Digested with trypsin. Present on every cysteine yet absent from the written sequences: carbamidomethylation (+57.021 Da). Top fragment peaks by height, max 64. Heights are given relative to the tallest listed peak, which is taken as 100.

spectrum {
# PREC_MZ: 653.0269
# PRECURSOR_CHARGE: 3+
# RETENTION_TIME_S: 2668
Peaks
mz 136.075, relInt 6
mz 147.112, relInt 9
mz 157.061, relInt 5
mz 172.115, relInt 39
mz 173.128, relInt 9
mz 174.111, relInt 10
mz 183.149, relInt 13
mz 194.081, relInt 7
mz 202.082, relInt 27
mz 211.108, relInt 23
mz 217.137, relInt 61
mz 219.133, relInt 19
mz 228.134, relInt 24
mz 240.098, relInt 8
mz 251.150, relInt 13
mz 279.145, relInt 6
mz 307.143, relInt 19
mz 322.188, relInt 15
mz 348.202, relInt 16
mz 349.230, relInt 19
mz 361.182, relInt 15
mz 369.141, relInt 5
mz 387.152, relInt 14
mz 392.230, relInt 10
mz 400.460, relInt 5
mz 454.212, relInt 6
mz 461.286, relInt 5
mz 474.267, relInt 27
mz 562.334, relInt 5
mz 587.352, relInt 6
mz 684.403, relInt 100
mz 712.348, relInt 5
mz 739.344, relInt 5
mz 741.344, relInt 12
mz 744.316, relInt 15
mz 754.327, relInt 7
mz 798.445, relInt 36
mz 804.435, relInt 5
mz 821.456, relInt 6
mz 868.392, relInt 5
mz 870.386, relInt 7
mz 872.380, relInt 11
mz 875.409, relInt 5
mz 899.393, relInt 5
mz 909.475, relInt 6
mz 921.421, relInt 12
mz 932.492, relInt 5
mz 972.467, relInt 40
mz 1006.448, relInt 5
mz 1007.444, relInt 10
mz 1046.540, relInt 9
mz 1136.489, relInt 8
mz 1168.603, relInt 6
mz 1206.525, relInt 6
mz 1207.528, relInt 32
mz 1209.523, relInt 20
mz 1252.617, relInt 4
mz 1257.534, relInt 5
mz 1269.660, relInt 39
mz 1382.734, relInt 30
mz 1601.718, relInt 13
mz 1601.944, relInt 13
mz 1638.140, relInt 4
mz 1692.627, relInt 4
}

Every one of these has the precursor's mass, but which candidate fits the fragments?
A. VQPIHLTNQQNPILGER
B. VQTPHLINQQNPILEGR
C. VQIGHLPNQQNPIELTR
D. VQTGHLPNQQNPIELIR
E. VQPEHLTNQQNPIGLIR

Best fit: A
Number of matched b and y ions: 9 for A, 7 for B, 1 for C, 1 for D and 1 for E.

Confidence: confident, 99%
Fragment assignments:
361.182	y3
474.267	y4
587.352	y5
684.403	y6
798.445	y7
1168.603	y10
1269.660	y11
1382.734	y12
228.134	b2
909.475	y8-NH3
1252.617	y11-NH3
211.108	b2-NH3
348.202	internal PIH
461.286	internal PIHL
562.334	internal PIHLT